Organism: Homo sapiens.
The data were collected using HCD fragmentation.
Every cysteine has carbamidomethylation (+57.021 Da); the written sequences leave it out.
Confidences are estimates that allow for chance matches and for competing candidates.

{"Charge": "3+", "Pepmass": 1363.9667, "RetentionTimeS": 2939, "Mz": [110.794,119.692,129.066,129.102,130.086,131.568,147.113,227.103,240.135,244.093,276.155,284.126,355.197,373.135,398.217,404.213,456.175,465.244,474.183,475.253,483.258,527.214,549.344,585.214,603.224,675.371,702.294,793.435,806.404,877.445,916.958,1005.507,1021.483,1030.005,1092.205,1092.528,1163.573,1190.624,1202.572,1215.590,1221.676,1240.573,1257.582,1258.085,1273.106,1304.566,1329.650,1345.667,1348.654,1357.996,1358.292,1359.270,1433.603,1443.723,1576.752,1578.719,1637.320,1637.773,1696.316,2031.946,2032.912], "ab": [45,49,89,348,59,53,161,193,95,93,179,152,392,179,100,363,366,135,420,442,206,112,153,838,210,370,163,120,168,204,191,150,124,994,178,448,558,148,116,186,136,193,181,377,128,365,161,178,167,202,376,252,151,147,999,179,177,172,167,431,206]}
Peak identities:
mz,ion
147.113,y1
276.155,y2
404.213,y4
475.253,y5
675.371,y7
806.404,y8
877.445,y9
1005.507,y11
1092.528,y12
1163.573,y13
1348.654,y15
1576.752,y17
916.958,y19^2+
1030.005,y21^2+
1215.590,y24^2+
1637.320,y31^2+
373.135,b3
474.183,b4
603.224,b5
702.294,b6
1304.566,b11
1433.603,b12
2031.946,b17
1257.582,b21^2+
129.102,y1-H2O
130.086,y1-NH3
1021.483,y21-NH3^2+
456.175,b4-H2O
585.214,b5-H2O
1358.292,prec-NH3^3+
129.066,internal GA
227.103,internal EP
244.093,internal QD
355.197,internal PEK
483.258,internal PEKQ
1258.085,b21^2+ isotope
Putative peptide: [Acetyl]-SQDTEVDMKEVELNELEPEKQPMNAASGAAMSLAGAEK
Chance of being right: 99%
Mods: acetylation on the N-terminus
Molecular formula: C169H277N45O66S3
Precursor error: -2.0 ppm
Bond coverage: 22 of 37
Source protein: Amino acid transporter heavy chain SLC3A2 (SLC3A2, P08195)
Position in protein: 103-140
Species: Homo sapiens